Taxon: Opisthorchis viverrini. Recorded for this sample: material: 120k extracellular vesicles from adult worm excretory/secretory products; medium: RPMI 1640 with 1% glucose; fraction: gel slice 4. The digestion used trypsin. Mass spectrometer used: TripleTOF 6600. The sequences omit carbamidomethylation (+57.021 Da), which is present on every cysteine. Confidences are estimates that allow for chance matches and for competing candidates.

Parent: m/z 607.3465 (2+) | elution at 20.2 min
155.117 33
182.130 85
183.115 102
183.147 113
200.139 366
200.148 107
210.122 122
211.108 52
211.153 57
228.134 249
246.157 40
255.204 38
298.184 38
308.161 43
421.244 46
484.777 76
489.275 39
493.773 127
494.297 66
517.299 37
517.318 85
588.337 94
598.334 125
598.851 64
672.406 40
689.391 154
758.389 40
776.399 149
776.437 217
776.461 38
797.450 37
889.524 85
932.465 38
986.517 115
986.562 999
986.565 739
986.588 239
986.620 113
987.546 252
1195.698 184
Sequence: QVPLSTATAVAR
Estimated probability: 0.99
Molecular formula: C52H92N16O17
Cleavages seen: 7 of 11
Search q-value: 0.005
What each peak is: 200.139 (a2), 210.122 (b2-H2O), 211.108 (b2-NH3), 228.134 (b2), 246.157 (y2), 308.161 (b3-NH3), 421.244 (b4-NH3), 484.777 (y10-H2O²⁺), 517.318 (y5), 588.337 (y6), 598.334 (precursor-H2O²⁺), 689.391 (y7), 776.437 (y8), 889.524 (y9), 986.562 (y10)